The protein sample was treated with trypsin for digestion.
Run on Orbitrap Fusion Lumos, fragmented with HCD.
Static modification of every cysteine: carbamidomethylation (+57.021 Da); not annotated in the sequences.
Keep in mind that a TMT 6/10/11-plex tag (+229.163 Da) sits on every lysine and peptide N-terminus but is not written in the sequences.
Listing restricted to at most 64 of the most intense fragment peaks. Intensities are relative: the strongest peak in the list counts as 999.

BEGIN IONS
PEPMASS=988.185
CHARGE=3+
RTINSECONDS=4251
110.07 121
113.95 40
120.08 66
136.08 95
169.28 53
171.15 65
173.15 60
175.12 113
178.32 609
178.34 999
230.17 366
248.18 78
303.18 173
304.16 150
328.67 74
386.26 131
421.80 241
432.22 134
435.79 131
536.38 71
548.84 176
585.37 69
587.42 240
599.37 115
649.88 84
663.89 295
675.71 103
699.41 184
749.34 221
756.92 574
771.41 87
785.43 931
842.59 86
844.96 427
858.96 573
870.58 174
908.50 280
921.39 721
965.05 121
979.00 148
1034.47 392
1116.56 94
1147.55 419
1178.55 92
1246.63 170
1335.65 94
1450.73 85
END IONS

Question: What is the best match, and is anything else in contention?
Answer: KPSVPETEADGFVLLGDTTDEQR
Certainty: very high
Lower-ranked matches: none found

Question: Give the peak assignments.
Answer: 120.08: Imm-F, 175.12: y1, 230.17: whole tag, 303.18: y2, 386.26: b3(2+), 432.22: y3, 435.79: b4(2+), 548.84: b6(2+), 587.42: b1, 599.37: b7(2+), 663.89: b8(2+), 699.41: b9(2+), 749.34: y6, 756.92: b10(2+), 785.43: b11(2+), 858.96: b12(2+), 870.58: b4, 908.50: b13(2+), 921.39: y8, 965.05: b14(2+), 1034.47: y9, 1147.55: y10, 1246.63: y11, 1450.73: y13

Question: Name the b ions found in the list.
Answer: b1, b3, b4, b6, b7, b8, b9, b10, b11, b12, b13 and b14.

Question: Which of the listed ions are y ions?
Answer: y1, y2, y3, y6, y8, y9, y10, y11 and y13.

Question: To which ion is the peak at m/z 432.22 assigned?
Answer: The peak at m/z 432.22 comes from y3, that is, the last 3 residues (EQR), charge 1+.